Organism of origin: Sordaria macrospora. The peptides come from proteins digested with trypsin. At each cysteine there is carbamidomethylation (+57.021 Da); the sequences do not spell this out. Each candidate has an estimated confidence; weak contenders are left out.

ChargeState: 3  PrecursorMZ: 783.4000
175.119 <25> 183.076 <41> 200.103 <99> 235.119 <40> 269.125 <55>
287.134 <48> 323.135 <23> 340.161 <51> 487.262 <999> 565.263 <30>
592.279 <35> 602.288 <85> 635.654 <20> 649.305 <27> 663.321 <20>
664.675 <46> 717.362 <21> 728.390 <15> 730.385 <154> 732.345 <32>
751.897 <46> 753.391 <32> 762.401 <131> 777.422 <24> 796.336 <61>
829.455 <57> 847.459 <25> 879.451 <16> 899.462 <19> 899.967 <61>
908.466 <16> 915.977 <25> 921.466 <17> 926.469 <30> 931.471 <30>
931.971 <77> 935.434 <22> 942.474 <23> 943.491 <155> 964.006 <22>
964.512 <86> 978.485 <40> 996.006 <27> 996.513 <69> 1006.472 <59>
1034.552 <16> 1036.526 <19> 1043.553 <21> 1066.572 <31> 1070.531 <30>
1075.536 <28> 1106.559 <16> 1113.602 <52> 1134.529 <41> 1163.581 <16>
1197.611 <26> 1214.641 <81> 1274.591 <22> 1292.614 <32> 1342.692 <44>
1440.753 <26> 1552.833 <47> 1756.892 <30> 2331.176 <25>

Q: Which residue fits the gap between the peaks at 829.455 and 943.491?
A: Spacing 114.036 -> asparagine (N), residue mass 114.043.

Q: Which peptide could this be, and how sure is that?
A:
- AQSAPHGM(+15.99)PLQTGLNVKDPGASR | 99%

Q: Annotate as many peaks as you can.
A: y(1) at 175.12; b(2)-NH3 at 183.08; b(2) at 200.10; int PH at 235.12; b(3)-H2O at 269.13; b(3) at 287.13; b(4)-H2O at 340.16; y(5) at 487.26; b(6) at 592.28; y(6) at 602.29; b(7) at 649.31; y(14)++ at 728.39; y(7) at 730.39; b(8)-CH4SO at 732.35; b(8) at 796.34; y(8) at 829.46; y(9)-NH3 at 926.47; b(18)++ at 931.47; b(10)-CH4SO at 942.47; y(9) at 943.49; y(19)-CH4SO++ at 964.01; a(10) at 978.49; y(19)++ at 996.01; b(10) at 1006.47; b(11)-CH4SO at 1070.53; y(11) at 1113.60; b(11) at 1134.53; y(12)-NH3 at 1197.61; y(12) at 1214.64; b(13)-H2O at 1274.59; b(13) at 1292.61; y(13) at 1342.69; y(15) at 1552.83; y(17) at 1756.89